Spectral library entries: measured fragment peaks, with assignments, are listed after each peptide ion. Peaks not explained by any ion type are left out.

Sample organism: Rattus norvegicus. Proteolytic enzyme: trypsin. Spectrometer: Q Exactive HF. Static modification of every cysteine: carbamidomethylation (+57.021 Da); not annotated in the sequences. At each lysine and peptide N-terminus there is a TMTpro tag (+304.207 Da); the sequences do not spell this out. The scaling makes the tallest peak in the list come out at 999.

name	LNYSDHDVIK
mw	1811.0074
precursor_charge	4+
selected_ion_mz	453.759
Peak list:
110.0713; 170 imm. H | 136.0757; 71 imm. Y
253.0933; 77 int. DH | 305.2147; 105 tag ion
368.1203; 34 int. DHD | 451.3202; 999 y1
564.4044; 320 y2 | 663.4731; 122 y3
778.4995; 97 y4 | 897.4650; 28 b5
915.5587; 26 y5 | 1006.5283; 73 a6
1034.5234; 42 b6 | 1132.5240; 270 b7-NH3
1149.5500; 510 b7 | 1220.6237; 144 a8
1231.5923; 41 b8-NH3 | 1248.6183; 75 b8
Confidence: firm

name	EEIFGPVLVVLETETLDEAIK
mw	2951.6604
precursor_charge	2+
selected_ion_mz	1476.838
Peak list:
305.2144; 104 tag ion | 310.2126; 32 int. PVL
406.2617; 41 a1 | 409.2809; 38 int. PVLV
434.2569; 284 b1 | 451.3199; 817 y1
508.3484; 34 int. PVLVV | 535.3044; 91 a2
563.2996; 722 b2 | 564.4040; 353 y2
635.4412; 365 y3 | 648.3888; 230 a3
676.3837; 933 b3 | 746.4734; 99 y4-H2O
764.4839; 478 y4 | 795.4572; 190 a4
823.4520; 999 b4 | 879.5124; 255 y5
880.4705; 752 b5 | 977.5259; 85 b6
992.5950; 179 y6 | 1048.6003; 240 a7
1076.5952; 738 b7 | 1093.6431; 268 y7
1161.6848; 84 a8 | 1189.6790; 853 b8
1222.6865; 142 y8 | 1260.7576; 33 a9
1288.7480; 867 b9 | 1323.7336; 291 y9
1387.8163; 596 b10 | 1434.7646; 74 y10-H2O
1452.7758; 242 y10 | 1500.9006; 220 b11
1547.8488; 38 y11-H2O | 1565.8597; 326 y11
1629.9432; 160 b12 | 1646.9171; 41 y12-H2O
1664.9279; 295 y12 | 1730.9889; 48 b13
1763.9969; 152 y13 | 1842.0227; 41 b14-H2O
1860.0406; 54 b14 | 1877.0811; 96 y14
1961.0826; 38 b15 | 2073.1992; 61 y16
2130.2244; 88 y17 | 2189.1926; 36 b17
2277.2917; 41 y18 | 2952.6689; 999 prec
Confidence: firm

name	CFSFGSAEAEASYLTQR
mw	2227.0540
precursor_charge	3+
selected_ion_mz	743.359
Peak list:
120.0808; 999 imm. F | 136.0758; 216 imm. Y
159.0765; 70 int. SA | 173.0921; 102 int. AE-CO
175.1190; 224 y1 | 201.0871; 290 int. AE
272.1243; 61 int. AEA | 288.1198; 60 int. SAE
303.1778; 79 y2 | 305.2146; 104 tag ion
387.1992; 59 y3-NH3 | 404.2253; 225 y3
465.2455; 258 b1 | 517.3098; 221 y4
584.3186; 73 a2 | 612.3141; 351 b2
671.3513; 94 a3 | 680.3738; 302 y5
681.3352; 620 b3-H2O | 699.3462; 958 b3
767.4054; 706 y6 | 818.4191; 92 a4
820.4279; 74 y7-H2O | 828.4039; 316 b4-H2O
838.4424; 787 y7 | 846.4144; 405 b4
885.4249; 57 b5-H2O | 903.4364; 544 b5
949.4739; 101 y8-H2O | 962.4737; 116 a6
967.4850; 649 y8 | 972.4576; 520 b6-H2O
990.4684; 370 b6 | 1038.5227; 607 y9
1043.4945; 234 b7-H2O | 1061.5052; 214 b7
1149.5538; 97 y10-H2O | 1167.5656; 326 y10
1172.5365; 87 b8-H2O | 1190.5479; 215 b8
1238.6036; 108 y11 | 1382.6570; 67 y13
Confidence: firm